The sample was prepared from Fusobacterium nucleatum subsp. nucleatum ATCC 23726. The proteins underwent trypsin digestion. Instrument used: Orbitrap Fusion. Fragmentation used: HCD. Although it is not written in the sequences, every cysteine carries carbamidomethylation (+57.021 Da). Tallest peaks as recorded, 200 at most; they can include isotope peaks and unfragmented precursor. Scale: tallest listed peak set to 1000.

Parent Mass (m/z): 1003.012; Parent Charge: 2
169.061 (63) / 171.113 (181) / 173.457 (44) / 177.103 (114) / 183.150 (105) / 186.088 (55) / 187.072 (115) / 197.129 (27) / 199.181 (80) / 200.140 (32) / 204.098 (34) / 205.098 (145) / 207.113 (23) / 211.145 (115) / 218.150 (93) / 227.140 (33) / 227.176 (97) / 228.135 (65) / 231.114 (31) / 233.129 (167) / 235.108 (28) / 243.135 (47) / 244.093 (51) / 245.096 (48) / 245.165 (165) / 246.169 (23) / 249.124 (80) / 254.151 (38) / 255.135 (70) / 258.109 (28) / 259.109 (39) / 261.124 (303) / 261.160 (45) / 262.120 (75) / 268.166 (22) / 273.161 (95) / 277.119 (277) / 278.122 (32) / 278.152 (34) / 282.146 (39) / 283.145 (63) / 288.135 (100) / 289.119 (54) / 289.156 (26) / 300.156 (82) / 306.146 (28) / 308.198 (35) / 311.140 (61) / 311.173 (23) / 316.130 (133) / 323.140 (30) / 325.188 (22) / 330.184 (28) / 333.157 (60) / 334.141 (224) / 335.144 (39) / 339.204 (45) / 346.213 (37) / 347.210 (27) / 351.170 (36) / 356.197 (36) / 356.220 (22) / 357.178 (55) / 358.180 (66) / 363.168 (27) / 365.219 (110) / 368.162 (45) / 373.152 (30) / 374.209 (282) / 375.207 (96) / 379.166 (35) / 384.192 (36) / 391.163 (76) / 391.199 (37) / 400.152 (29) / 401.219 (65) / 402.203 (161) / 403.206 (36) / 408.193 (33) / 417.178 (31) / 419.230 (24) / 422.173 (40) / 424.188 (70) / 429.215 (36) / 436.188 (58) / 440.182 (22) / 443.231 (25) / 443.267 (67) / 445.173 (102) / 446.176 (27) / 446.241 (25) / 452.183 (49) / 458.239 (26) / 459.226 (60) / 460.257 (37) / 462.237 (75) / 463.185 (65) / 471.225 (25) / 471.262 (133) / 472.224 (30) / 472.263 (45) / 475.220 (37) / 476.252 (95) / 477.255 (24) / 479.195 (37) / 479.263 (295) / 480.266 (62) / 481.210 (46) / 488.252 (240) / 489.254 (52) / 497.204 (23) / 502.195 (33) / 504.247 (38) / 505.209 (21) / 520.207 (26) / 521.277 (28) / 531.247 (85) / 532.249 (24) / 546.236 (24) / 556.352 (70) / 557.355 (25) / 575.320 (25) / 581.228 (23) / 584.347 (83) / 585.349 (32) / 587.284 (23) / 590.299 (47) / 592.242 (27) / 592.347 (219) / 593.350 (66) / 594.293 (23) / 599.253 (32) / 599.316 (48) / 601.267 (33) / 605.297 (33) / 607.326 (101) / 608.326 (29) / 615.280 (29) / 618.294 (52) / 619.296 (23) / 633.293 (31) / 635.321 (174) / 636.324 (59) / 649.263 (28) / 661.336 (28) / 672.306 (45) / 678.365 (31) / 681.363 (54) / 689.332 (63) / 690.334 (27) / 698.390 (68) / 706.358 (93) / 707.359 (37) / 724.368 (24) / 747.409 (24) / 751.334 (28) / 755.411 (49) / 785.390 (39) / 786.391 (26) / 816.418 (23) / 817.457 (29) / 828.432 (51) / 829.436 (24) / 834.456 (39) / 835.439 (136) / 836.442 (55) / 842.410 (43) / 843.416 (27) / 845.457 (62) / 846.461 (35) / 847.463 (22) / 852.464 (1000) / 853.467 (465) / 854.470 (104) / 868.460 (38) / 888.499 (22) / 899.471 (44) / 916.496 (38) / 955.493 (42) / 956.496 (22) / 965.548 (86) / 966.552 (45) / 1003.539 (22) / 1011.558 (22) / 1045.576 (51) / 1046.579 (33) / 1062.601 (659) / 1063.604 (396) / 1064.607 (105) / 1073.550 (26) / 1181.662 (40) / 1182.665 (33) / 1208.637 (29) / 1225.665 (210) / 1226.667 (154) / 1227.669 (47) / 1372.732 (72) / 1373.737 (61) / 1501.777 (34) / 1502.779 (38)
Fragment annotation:
mz,ion
171.113,b2
200.140,y2-H2O
218.150,y2
282.146,b3-H2O
300.156,b3
308.198,PLP internal
316.130,EGF-H2O internal
333.157,NFA internal
334.141,EGF internal
335.144,EGF internal iso1
347.210,y3-H2O
357.178,b4
365.219,y3
374.209,YPL internal
391.199,YLN internal
408.193,FYP internal
422.173,EFY-H2O internal
424.188,FEF internal
440.182,EFY internal
446.241,LNFA internal
462.237,y4-NH3
463.185,EGFE internal
471.262,YPLP internal
472.263,YPLP internal iso1
476.252,a5
477.255,a5 iso1
479.263,y4
480.266,y4 iso1
481.210,GFEF internal
488.252,PYLN internal
489.254,PYLN internal iso1
504.247,b5
521.277,FYPL internal
575.320,y5-NH3
584.347,PLPYL internal
585.349,PLPYL internal iso1
592.347,y5
593.350,y5 iso1
605.297,a6
615.280,b6-H2O
633.293,b6
635.321,PYLNF internal
636.324,PYLNF internal iso1
698.390,PLPYLN internal
706.358,PYLNFA internal
707.359,PYLNFA internal iso1
755.411,y6
816.418,y13-NH3²⁺
835.439,y7-NH3
836.442,y7-NH3 iso1
852.464,y7
853.467,y7 iso1
854.470,y7 iso2
965.548,y8
966.552,y8 iso1
1045.576,y9-NH3
1046.579,y9-NH3 iso1
1062.601,y9
1063.604,y9 iso1
1064.607,y9 iso2
1208.637,y10-NH3
1225.665,y10
1226.667,y10 iso1
1227.669,y10 iso2
1372.732,y11
1373.737,y11 iso1
1501.777,y12
1502.779,y12 iso1
Likeliest peptide: GIEGFEFYPLPYLNFAK
Match confidence: very high
PTMs: none
Chemical formula: C100H137N19O25
Theoretical neutral mass: 2004.0033 Da
Matched intensity: 53%
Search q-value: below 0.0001
Protein match: ABC transporter, substrate-binding protein, family 5 (dppA, D5RB36)
Residues the ladder does not order: G1-I2, A16-K17